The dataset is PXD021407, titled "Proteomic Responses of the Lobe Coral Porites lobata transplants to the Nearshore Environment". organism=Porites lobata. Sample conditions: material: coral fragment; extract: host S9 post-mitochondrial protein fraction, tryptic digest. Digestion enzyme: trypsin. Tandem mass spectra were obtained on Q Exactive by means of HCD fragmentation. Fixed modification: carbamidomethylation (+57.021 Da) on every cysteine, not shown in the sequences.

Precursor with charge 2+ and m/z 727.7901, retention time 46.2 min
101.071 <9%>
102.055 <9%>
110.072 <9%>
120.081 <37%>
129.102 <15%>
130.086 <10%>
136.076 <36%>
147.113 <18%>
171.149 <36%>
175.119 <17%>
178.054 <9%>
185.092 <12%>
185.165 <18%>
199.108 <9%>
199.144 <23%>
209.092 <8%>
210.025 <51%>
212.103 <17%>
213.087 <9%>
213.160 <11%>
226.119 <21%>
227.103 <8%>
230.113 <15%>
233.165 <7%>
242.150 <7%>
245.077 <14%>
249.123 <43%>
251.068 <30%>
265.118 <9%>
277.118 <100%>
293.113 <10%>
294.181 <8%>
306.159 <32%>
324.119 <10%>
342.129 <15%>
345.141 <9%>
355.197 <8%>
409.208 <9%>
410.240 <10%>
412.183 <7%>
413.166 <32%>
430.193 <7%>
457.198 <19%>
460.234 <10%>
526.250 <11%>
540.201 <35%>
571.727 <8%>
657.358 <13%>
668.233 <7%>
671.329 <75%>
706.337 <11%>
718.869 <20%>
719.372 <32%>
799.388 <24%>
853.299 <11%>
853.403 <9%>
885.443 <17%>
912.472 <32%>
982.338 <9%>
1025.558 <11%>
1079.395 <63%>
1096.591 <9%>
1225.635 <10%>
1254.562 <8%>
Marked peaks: 102.06 [imm E], 120.08 [imm F], 175.12 [y1], 249.12 [a2], 277.12 [b2], 306.16 [y2], 324.12 [internal PED-H2O], 342.13 [internal PED], 540.20 [y9++], 853.30 [y7], 982.34 [y8], 1079.40 [y9]
Candidates:
1. FEVPEDDDSDMR (confident, 99%)
Modified residues: none
Elemental formula: C59H87N15O26S
Calculated mass: 1453.5667 Da
Explained intensity: 31%
Backbone bonds with an ion: 6 of 11
Observed mass: 1453.566 Da
Order taken from the database: F1-E2, D6-D10
Likely co-fragmented peptide: QTEALLQPNPGMR (2+, m/z 727.88): 230.11 [b2], 430.19 [b4], 460.23 [y4], 671.33 [y6], 799.39 [y7], 912.47 [y8], 1025.56 [y9], 1096.59 [y10], 1225.64 [y11]